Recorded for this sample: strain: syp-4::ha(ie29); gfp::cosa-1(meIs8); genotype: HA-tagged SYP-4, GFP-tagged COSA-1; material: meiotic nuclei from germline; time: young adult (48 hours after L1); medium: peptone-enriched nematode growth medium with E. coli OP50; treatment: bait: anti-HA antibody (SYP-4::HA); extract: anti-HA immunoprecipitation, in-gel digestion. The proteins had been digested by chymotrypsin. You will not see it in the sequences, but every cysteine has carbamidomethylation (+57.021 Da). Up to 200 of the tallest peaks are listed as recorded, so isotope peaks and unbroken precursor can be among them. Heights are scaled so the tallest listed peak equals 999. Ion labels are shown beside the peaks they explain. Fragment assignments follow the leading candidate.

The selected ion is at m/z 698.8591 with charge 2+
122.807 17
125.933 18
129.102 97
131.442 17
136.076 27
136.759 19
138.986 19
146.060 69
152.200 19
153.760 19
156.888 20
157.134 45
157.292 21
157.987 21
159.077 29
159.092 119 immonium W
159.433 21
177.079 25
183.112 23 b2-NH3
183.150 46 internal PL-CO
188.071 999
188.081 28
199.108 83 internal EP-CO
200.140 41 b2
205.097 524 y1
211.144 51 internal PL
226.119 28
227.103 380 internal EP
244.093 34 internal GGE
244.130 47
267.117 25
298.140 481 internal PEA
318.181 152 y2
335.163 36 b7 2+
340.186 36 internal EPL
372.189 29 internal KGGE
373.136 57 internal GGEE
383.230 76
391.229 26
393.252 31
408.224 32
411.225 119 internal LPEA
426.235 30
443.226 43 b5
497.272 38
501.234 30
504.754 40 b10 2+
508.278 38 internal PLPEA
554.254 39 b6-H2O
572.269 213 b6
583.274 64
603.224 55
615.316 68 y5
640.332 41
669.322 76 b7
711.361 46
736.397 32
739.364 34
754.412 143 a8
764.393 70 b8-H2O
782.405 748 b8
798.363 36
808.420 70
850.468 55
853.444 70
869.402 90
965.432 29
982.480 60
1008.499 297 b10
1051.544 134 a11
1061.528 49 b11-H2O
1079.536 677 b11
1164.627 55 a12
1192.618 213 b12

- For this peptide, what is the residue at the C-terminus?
  Residue: tryptophan (W).

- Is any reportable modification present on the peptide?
  Nope.

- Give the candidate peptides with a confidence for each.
    AKGGEEPLPEAIW [confident, 99%]

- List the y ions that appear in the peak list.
  y1, y2 and y5.

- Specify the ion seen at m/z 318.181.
  The peak at m/z 318.181 is assigned to y2, which represents the last 2 residues (IW), charge 1+.

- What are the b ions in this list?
  b2, b5, b6, b7, b8, b10, b11 and b12.

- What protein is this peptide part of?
  Probable citrate synthase, mitochondrial (cts-1, P34575), residues 110 to 122.